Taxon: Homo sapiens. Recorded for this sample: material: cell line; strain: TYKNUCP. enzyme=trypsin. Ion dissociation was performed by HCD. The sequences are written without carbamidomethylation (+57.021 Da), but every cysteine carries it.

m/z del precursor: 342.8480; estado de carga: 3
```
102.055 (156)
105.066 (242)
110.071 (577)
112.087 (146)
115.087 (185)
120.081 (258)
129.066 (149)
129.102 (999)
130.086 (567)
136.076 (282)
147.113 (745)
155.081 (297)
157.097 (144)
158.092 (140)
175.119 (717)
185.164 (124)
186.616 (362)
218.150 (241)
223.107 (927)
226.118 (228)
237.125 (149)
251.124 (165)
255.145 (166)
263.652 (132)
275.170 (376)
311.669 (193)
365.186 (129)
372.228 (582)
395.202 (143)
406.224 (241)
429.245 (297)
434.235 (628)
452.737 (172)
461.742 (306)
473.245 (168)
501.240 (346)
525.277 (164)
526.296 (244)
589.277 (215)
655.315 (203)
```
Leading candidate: SQREPGPGAK
Probability correct: 0.99
Modifications: none
Chemical formula: C42H71N15O15
Calculated monoisotopic mass: 1025.5254 Da
Error: -3.1 ppm
Intensity explained: 47%
From protein: Thyroid receptor-interacting protein 6 (TRIP6, Q15654)
Residues: 215-224
Protein's organism: Homo sapiens
Neutral mass: 1025.522 Da
Stretches of unproven order: S1-Q2, R3-E4
Peak assignments: 147.113 y1; 218.150 y2; 275.170 y3; 186.616 y4^2; 429.245 y5; 526.296 y6; 263.652 y6^2; 406.224 y8^2; 501.240 b4; 251.124 b4^2; 655.315 b6; 129.102 y1-18; 130.086 y1-17; 461.742 y9-17^2; 473.245 a4; 226.118 internal-PGA; 102.055 imm. E; 112.087 imm. R-17